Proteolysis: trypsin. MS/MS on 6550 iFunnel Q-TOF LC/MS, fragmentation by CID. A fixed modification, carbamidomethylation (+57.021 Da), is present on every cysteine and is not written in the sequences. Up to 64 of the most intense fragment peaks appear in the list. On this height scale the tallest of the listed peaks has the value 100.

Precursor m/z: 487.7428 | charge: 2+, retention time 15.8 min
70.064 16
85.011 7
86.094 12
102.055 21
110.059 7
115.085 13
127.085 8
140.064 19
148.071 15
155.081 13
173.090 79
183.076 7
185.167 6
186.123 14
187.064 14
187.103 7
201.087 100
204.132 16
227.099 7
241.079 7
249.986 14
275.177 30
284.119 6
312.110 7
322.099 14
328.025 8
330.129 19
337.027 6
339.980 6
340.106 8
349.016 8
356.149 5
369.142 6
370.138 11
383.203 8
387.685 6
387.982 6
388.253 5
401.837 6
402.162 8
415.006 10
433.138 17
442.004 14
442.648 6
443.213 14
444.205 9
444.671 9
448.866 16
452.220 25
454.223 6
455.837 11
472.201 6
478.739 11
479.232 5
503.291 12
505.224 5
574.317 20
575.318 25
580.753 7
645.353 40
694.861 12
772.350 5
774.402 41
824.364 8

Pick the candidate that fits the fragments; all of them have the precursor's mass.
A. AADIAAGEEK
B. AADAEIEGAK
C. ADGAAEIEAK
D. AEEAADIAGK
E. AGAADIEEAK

The answer is D, AEEAADIAGK. A count of matched b and y ions gives 1 for A, 1 for B, 1 for C, 10 for D and 1 for E.

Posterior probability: 99%
Assignments:
| m/z | ion |
|---|---|
| 204.132 | y2 +GK |
| 388.253 | y4 +IA |
| 503.291 | y5 +D |
| 574.317 | y6 +A |
| 645.353 | y7 +A |
| 774.402 | y8 +E |
| 452.220 | y9 2+ +E |
| 201.087 | b2 +AE |
| 330.129 | b3 +E |
| 472.201 | b5 +AA |
| 186.123 | y2-H2O |
| 443.213 | y9-H2O 2+ |
| 183.076 | b2-H2O |
| 173.090 | a2 |
| 444.205 | a5 |
| 478.739 | parent-H2O 2+ |
| 479.232 | parent-NH3 2+ |
| 86.094 | immonium L/I |
| 102.055 | immonium E |